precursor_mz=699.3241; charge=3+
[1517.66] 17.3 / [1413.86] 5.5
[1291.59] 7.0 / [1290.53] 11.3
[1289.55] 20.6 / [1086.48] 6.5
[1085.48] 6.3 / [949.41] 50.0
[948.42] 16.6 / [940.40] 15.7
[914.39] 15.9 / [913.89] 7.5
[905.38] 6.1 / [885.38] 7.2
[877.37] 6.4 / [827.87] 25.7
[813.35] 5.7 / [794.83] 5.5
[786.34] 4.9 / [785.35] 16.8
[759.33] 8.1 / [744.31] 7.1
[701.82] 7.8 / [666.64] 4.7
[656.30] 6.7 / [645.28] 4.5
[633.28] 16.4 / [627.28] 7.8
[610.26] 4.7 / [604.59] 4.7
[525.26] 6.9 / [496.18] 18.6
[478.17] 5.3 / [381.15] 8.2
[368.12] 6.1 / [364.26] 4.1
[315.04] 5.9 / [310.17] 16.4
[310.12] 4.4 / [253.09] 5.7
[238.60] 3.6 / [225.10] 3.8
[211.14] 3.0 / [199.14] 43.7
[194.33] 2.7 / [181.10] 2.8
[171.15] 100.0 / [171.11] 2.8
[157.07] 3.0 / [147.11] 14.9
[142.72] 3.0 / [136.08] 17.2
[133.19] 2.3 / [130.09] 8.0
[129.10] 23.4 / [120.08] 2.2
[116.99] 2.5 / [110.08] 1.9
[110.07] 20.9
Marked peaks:
- 147.11: y1
- 310.17: y2
- 525.26: y4
- 656.30: y5
- 785.35: y6
- 948.42: y7
- 1085.48: y8
- 1289.55: y10
- 645.28: y10^2
- 701.82: y11^2
- 1517.66: y12
- 759.33: y12^2
- 827.87: y13^2
- 885.38: y14^2
- 913.89: y15^2
- 949.41: y16^2
- 633.28: y16^3
- 199.14: b2
- 786.34: b14^2
- 129.10: y1-H2O
- 130.09: y1-NH3
- 905.38: y15-NH3^2
- 940.40: y16-H2O^2
- 171.15: a2
- 171.11: internal-VA
- 225.10: internal-N(+0.98)H-CO
- 253.09: internal-N(+0.98)H
- 368.12: internal-N(+0.98)HD
- 381.15: internal-AGN(+0.98)H
- 110.07: imm. H
- 120.08: imm. F
- 136.08: imm. Y
- 914.39: y15^2 M+1
- 1086.48: y8 M+1
Best candidate: VVAGN(+0.98)HDIGFHYEMNTYK (0.99)
Mods: deamidation on N5
Precursor error: +1.7 ppm
Protein match: Metallophosphoesterase 1 (MPPE1, Q53F39)
Observed mass: 2094.950 Da
Residues the ladder does not order: G9-F10, N15-T16

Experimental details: The sample originates from Homo sapiens. The proteins underwent trypsin digestion. Peptides were fragmented with HCD.